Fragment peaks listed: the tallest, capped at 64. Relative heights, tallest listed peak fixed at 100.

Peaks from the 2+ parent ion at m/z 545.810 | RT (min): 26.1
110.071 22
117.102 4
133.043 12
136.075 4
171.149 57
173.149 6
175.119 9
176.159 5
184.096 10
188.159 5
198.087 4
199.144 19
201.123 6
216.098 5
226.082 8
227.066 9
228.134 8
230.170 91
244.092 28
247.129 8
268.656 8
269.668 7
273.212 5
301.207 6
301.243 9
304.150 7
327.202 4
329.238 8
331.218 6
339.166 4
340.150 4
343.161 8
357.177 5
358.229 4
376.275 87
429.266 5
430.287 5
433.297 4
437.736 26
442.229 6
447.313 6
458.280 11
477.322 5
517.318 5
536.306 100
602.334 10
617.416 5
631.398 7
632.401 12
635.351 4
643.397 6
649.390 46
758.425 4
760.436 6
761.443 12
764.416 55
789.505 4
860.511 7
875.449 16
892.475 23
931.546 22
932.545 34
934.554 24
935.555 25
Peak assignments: 376.275 y1 +K[TMT6plex], 536.306 y2 +C[Carbamidomethyl], 649.390 y3 +L, 764.416 y4 +D, 892.475 y5 +Q, 199.144 b2 +VV, 327.202 b3 +Q, 442.229 b4 +D, 875.449 y5-NH3, 437.736 y5-H2O++, 171.149 a2, 216.098 int(QD-CO), 228.134 int(VQ), 244.092 int(QD), 343.161 int(VQD), 357.177 int(QDL), 133.043 C(cam) immonium, 230.170 intact tag
Candidates, best first:
  VVQDLC[Carbamidomethyl]K[TMT6plex] (prob. 0.98)
Chemical formula: C44[13C]4H84N11[15N]O14S
Calculated monoisotopic mass: 1089.6055 Da
Backbone bonds with an ion: 5 of 6
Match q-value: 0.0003
Precursor neutral mass: 1089.605 Da
Residues whose order the peaks leave open: none

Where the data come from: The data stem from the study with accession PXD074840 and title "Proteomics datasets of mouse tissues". The sample analysed here came from Mus musculus. Conditions of this sample: strain: C57BL/6N; sex: male and female mixed in TMT set. Enzyme: trypsin. Fragmentation was carried out by HCD, with Orbitrap Exploris 240 as the instrument.